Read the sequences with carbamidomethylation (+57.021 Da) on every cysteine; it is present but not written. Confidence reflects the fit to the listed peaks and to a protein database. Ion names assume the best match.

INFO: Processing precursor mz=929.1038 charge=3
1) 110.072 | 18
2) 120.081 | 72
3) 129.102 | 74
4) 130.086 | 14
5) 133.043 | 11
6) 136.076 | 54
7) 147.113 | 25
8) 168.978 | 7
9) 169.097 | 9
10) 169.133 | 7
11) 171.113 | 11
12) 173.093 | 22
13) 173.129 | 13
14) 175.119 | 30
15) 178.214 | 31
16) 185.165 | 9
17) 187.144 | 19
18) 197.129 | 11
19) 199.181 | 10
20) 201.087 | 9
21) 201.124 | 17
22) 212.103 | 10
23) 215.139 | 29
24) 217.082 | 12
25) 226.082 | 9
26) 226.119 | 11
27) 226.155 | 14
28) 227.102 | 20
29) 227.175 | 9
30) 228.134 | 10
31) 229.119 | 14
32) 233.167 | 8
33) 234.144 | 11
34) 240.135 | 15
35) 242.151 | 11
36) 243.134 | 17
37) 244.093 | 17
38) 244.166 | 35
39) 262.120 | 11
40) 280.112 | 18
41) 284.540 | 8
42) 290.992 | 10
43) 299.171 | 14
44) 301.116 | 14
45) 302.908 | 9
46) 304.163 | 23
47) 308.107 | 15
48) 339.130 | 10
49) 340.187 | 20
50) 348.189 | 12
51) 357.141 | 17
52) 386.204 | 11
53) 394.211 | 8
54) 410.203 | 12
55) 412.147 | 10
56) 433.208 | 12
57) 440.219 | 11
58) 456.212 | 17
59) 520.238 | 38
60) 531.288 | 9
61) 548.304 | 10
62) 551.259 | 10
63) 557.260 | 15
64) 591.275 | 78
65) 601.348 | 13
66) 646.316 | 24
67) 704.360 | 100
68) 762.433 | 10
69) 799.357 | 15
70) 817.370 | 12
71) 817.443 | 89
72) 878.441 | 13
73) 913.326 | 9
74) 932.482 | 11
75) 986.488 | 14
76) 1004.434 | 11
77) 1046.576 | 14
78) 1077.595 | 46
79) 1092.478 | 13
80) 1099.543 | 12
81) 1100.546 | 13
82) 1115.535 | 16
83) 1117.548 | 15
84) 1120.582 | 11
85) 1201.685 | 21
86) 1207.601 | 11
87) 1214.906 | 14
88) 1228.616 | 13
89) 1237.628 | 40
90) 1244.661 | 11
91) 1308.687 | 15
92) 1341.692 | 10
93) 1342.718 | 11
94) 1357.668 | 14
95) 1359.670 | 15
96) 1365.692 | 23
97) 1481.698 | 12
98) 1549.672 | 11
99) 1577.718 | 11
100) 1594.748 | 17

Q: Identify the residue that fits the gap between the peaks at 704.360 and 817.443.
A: Gap of 113.083 observed, consistent with residue mass 113.084 for leucine or isoleucine (L/I).

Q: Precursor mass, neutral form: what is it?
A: 2784.290 Da, which is the difference m/z − 1.00728 multiplied by 3.

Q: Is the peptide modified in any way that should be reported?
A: No, nothing to report.

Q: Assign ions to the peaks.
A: 175.119 y1 +R, 304.163 y2 +E, 433.208 y3 +E, 520.238 y4 +S, 591.275 y5 +A, 704.360 y6 +L, 817.443 y7 +I, 1077.595 y9 +FL, 1237.628 y10 +C, 1365.692 y12 +GA, 1594.748 y14 +ND, 217.082 b2 +ES, 646.316 b7, 817.370 b9 +GN, 1577.718 y14-17, 357.141 b4-18, 456.212 b5-18, 557.260 b6-18, 799.357 b9-18, 244.093 int. DGA, 120.081 imm. F, 133.043 imm. C(cam)

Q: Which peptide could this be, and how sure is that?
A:
1. ESGTVTAGNSSSLNDGACFLILASEER: 99%

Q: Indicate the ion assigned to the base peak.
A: At m/z 704.360: y6, corresponding to the last 6 residues (LASEER), charge 1+.